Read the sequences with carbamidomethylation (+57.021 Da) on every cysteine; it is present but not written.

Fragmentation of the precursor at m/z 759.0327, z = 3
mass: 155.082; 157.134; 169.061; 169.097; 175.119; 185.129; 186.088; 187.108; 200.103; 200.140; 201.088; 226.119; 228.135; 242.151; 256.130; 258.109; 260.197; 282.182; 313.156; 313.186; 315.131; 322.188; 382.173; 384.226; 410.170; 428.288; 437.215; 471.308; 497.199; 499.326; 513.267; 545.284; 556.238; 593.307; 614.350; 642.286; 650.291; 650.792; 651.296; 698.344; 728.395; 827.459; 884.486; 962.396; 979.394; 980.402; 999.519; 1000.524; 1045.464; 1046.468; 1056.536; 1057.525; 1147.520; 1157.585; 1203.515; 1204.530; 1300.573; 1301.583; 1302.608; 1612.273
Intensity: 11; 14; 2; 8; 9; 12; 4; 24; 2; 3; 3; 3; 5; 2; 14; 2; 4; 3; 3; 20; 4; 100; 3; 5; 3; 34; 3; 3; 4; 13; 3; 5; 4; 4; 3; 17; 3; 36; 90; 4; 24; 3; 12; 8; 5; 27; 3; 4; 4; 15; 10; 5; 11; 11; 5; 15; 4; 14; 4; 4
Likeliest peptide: ALQAEGQVSSM[+15.9949]TGDGVNDAPALK (confident, 99%)
Modifications: oxidation on M11
Formula: C93H155N27O37S
Calculated mass: 2274.0798 Da
Precursor error: -1.5 ppm
Backbone bonds with an ion: 15 of 22
Protein match: P-type sodium-transporting ATPase4 (THAPSDRAFT_34487, B8C1L0)
Location: 661-683
Observed mass: 2274.076 Da
Stretches of unproven order: A1-L2, G6-Q7, V8-M11, P20-A21, L22-K23
Peak annotations:
157.134: a2
185.129: b2
258.109: int(AEG)
260.197: y2
282.182: int(PAL)
313.186: b3
315.131: int(EGQ)
384.226: b4
428.288: y4
499.326: y5
513.267: b5
614.350: y6
698.344: b7
728.395: y7
827.459: y8
884.486: y9
999.519: y10
1000.524: y10 M+1
1056.536: y11
1157.585: y12

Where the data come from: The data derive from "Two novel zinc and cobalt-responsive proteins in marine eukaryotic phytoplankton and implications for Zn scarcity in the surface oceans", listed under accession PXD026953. Sample conditions: organism: Thalassiosira pseudonana; strain: CCMP1335; material: whole cells; treatment: cobalt added (no zinc); time: log phase; medium: EDTA-buffered trace metal seawater medium. The proteins had been digested by trypsin. For these measurements the instrument was Q Exactive.